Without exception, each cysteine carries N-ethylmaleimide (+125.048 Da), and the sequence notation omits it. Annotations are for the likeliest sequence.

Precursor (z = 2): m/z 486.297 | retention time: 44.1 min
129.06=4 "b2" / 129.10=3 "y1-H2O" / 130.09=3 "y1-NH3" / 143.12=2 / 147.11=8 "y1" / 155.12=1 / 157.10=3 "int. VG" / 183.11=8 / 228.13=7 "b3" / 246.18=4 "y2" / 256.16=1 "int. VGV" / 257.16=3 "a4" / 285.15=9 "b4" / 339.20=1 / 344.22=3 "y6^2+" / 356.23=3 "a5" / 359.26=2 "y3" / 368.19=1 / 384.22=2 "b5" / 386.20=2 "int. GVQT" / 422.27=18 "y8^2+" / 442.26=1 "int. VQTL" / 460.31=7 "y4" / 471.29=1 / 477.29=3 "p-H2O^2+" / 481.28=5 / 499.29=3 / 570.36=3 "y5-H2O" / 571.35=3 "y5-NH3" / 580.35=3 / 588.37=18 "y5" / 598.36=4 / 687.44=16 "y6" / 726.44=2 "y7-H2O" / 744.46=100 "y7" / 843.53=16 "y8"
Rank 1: GAVGVQTLVK (confident)
Molecular formula: C43H78N12O13 | Share of listed intensity explained: 89% | Backbone bonds with an ion: 8 of 9 | Order not fixed by the main ion series: G1-A2

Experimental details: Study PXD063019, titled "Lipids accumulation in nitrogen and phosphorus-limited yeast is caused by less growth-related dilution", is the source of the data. Species listed for the study: Yarrowia lipolytica and Rhodotorula toruloides. Sample details: strain: IFO0880; material: cells; method: label-free data-dependent acquisition, Orbitrap Fusion Lumos. enzyme=trypsin. Fragmentation was carried out by HCD.